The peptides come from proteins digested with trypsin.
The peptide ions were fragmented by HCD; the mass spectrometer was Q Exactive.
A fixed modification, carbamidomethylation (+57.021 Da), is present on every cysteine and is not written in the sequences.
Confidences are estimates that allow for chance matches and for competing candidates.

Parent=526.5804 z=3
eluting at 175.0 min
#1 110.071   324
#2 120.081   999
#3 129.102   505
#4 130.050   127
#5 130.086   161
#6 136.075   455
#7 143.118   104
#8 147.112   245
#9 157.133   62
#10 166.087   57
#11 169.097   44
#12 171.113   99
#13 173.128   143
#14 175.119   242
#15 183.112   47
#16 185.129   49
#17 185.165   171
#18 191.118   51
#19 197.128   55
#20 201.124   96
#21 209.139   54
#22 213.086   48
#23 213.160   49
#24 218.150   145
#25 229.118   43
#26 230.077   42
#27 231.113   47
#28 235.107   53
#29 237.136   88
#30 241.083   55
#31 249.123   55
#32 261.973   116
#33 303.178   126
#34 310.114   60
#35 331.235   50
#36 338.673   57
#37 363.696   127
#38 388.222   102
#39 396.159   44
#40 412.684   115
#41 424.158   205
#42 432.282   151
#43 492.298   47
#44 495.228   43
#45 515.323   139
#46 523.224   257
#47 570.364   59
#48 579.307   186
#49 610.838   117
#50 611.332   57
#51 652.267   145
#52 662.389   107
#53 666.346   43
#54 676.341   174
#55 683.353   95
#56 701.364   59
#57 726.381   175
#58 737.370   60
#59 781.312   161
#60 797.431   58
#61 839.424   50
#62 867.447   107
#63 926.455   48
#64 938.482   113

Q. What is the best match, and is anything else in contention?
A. DGHNVEEAFM[+15.9949]TLAK (99%)

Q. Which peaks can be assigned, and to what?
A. 110.07 [imm H]; 120.08 [imm F]; 129.10 [y1-H2O]; 130.09 [y1-NH3]; 147.11 [y1]; 157.13 [internal LA-CO]; 185.13 [internal LA]; 201.12 [y2-NH3]; 218.15 [y2]; 229.12 [internal VE]; 310.11 [b3]; 331.24 [y3]; 363.70 [y6++]; 396.16 [a4]; 424.16 [b4]; 432.28 [y4]; 495.23 [a5]; 523.22 [b5]; 579.31 [y5]; 652.27 [b6]; 662.39 [y6-CH4SO]; 726.38 [y6]; 781.31 [b7]; 797.43 [y7]; 926.46 [y8]

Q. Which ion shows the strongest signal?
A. You are looking at imm F at m/z 120.081, which corresponds to the immonium ion of phenylalanine.